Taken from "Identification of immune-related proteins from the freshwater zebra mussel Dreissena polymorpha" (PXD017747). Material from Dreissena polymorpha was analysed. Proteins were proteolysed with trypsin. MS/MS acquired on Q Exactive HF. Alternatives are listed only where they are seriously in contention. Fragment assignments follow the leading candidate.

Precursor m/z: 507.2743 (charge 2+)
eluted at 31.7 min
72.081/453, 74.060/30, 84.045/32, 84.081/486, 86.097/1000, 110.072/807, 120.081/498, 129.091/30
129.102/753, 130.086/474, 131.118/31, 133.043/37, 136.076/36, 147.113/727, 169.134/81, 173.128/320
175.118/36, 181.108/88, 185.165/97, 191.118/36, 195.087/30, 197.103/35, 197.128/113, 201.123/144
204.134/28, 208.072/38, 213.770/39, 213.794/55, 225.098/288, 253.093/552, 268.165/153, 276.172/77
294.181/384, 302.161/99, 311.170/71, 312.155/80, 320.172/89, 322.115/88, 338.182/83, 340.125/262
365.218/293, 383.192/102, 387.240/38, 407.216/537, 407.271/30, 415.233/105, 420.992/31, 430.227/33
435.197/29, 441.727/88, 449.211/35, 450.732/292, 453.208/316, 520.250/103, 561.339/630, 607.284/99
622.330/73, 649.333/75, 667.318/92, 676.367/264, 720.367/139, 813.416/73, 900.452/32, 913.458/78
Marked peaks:
147.113: y(1)
294.181: y(2)
365.218: y(3)
561.339: y(5)
676.367: y(6)
407.216: y(7) 2+
900.452: y(8)
450.732: y(8) 2+
201.123: b(2)
338.182: b(3)
453.208: b(4)
649.333: b(6)
720.367: b(7)
129.102: y(1)-H2O
130.086: y(1)-NH3
276.172: y(2)-H2O
441.727: y(8)-H2O 2+
320.172: b(3)-H2O
435.197: b(4)-H2O
173.128: a(2)
169.134: internal PV-CO
197.103: internal SH-CO
197.128: internal PV
225.098: internal SH
253.093: internal HD
268.165: internal PVA
312.155: internal DPV
322.115: internal SHD-H2O
340.125: internal SHD
383.192: internal DPVA
415.233: internal PVAF
449.211: internal HDPV
72.081: immonium V
84.081: immonium K-NH3
86.097: immonium L/I
110.072: immonium H
120.081: immonium F
Proposed sequence: LSHDPVAFK (0.99)
Share of listed intensity explained: 88%
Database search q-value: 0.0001
Observed mass: 1012.534 Da